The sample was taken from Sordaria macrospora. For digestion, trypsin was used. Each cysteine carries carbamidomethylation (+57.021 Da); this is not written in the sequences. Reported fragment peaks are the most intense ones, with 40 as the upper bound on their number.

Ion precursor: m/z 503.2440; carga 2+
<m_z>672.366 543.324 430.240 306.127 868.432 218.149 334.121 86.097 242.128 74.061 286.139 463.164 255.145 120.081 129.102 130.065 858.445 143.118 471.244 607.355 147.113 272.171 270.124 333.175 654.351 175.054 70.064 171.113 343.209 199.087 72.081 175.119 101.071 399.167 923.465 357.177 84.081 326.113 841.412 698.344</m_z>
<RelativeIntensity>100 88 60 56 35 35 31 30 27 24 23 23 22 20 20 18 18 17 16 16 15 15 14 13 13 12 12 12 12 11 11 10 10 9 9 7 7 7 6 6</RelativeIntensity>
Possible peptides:
1) M(+15.99)WELSAPR (high)
Elemental formula: C44H68N12O13S
Explained intensity: 60%
Cleavages seen: 7 of 7
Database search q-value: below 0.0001
Protein: Transcriptional repressor Tup1 N-terminal domain-containing protein (SMACR_07111, A0A8S8ZQ94)
Position in protein: 500-507
Organism: Sordaria macrospora
Residues whose order the peaks leave open: none
Peak assignments: 672.366: y6 | 543.324: y5 | 430.240: y4 | 306.127: a2 | 334.121: b2 | 86.097: imm. L/I | 463.164: b3 | 255.145: y2-NH3 | 858.445: y7 | 471.244: p-CH4SO²⁺ | 272.171: y2 | 270.124: b2-CH4SO | 654.351: y6-H2O | 70.064: imm. P | 343.209: y3 | 175.119: y1 | 399.167: b3-CH4SO | 841.412: y7-NH3